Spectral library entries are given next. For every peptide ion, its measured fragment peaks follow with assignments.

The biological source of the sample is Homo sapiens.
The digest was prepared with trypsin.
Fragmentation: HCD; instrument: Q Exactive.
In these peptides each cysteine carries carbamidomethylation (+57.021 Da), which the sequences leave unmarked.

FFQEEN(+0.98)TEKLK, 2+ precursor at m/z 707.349
101.071	22	imm. Q
117.102	4	?
120.081	100	imm. F
129.103	31	y1-H2O
130.086	14	y1-NH3
136.076	5	?
147.113	14	y1
175.118	5	?
204.134	6	?
228.134	6	?
233.165	4	?
241.081	5	?
258.109	6	QE internal
261.089	7	?
261.161	5	?
267.149	46	a2
276.135	5	FQ internal
295.143	15	b2
303.177	6	?
317.219	4	?
388.292	7	y3
390.201	11	?
423.203	4	b3
429.255	4	?
472.275	5	TEKL internal
551.278	7	y9-H2O++
551.772	15	y9-NH3++
552.261	6	?
616.795	4	?
618.382	21	y5
733.409	18	y6
785.366	5	?
844.432	5	?
862.455	7	y7
884.355	5	?
960.517	4	?
991.491	13	y8
1102.523	18	y9-NH3
1119.561	6	y9
1186.507	6	?
How sure: 0.99